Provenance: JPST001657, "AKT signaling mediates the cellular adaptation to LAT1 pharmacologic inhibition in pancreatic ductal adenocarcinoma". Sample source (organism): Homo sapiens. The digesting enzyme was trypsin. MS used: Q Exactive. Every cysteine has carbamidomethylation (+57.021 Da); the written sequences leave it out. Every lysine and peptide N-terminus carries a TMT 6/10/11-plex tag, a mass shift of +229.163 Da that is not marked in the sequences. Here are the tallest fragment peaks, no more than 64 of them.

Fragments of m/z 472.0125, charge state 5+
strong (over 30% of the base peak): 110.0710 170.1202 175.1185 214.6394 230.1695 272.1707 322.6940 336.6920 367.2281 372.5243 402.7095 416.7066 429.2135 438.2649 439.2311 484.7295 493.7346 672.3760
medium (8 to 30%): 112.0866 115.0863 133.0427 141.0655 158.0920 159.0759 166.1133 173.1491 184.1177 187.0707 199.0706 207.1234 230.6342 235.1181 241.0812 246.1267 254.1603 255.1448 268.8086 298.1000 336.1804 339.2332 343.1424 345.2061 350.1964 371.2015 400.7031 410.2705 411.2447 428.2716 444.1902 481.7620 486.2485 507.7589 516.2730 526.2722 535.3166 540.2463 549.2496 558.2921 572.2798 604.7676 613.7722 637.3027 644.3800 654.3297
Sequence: HAPHCLS[+79.9663]EEEGEQDRPR
Certainty: confident
Calculated monoisotopic mass: 2355.0266 Da
Intensity explained: 70%
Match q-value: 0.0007
Protein match: DnaJ homolog subfamily B member 6 (DNAJB6, O75190)
Protein's organism: Homo sapiens
Order taken from the database: L6-E9, Q13-D14
Fragment matches:
ion	m/z
y7^2+	429.2135
b2	438.2649
b1	367.2281
y3^2+	214.6394
y2	272.1707
b4^2+	336.6920
y1	175.1185
b5^2+	416.7066
immonium H	110.0710
y8^2+	493.7346
whole tag	230.1695
y8-18^2+	484.7295
b4	672.3760
int PH	235.1181
immonium C(cam)	133.0427
b1^2+	184.1177
y4-17	526.2722
b7-98^2+	507.7589
y9-18^2+	549.2496
int PH-28	207.1234
immonium R-17	112.0866
y5^2+	336.1804
y5-17	654.3297
a1	339.2332
y3-17	411.2447
b8-98^2+	572.2798
int EG	187.0707
y3	428.2716
int EG-28	159.0759
a4	644.3800
y2-18	254.1603
y2-17	255.1448
a2	410.2705
y6^2+	400.7031
b3	535.3166
y1-17	158.0920
y10-18^2+	613.7722